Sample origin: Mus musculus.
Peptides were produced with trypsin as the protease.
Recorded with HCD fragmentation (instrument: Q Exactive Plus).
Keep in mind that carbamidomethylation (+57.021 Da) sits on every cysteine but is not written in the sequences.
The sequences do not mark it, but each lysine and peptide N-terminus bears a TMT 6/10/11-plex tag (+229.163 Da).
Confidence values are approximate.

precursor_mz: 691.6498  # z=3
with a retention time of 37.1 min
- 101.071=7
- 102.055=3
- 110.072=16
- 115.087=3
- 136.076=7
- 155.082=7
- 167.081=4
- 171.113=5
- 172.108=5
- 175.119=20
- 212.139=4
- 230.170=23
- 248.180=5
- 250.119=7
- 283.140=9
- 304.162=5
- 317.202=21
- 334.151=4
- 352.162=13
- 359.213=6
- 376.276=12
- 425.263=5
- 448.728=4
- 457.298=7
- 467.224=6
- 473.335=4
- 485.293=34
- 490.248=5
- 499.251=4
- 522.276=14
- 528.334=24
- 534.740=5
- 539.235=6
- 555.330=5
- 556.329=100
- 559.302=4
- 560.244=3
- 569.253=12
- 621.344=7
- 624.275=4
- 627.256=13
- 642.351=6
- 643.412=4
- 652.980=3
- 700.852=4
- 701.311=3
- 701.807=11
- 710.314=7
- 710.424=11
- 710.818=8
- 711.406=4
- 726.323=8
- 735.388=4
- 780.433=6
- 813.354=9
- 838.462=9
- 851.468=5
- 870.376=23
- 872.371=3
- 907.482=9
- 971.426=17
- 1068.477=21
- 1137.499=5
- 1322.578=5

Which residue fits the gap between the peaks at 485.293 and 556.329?
Measured gap 71.036 versus residue mass 71.037: a match to alanine (A).

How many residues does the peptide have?
Residues: 17.

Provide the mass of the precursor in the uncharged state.
Subtract 1.00728 from the m/z and multiply the result by 3: 2071.928 Da.

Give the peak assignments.
101.071 → imm(Q)
102.055 → imm(E)
136.076 → imm(Y)
155.082 → internal PG
175.119 → y1
230.170 → cleaved tag
283.140 → internal PGQ
304.162 → y2
317.202 → b1
457.298 → a3
467.224 → y3
485.293 → b3
528.334 → a4
534.740 → y9^2
556.329 → b4
569.253 → y10-H3PO4^2
627.256 → y4
710.314 → y13-H3PO4^2
710.818 → y13-H3PO4^2 13C
726.323 → y5
813.354 → y6
838.462 → b7
870.376 → y7
907.482 → b8-H3PO4
971.426 → y8
1068.477 → y9
1137.499 → y10-H3PO4
1322.578 → y12-H3PO4

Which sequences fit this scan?
SPAAPGQS[+79.9663]PTGSVCYER
Match probability: 99%

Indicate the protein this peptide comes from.
Cold shock domain-containing protein E1 (Csde1, Q91W50), residues 116 to 132.

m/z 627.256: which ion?
m/z 627.256 is due to y4, that is, the last 4 residues (CYER), charge 1+.

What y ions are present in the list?
y1, y2, y3, y4, y5, y6, y7, y8 and y9.

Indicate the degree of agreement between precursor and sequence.
Calculated m/z: 691.6485; error: +1.9 ppm.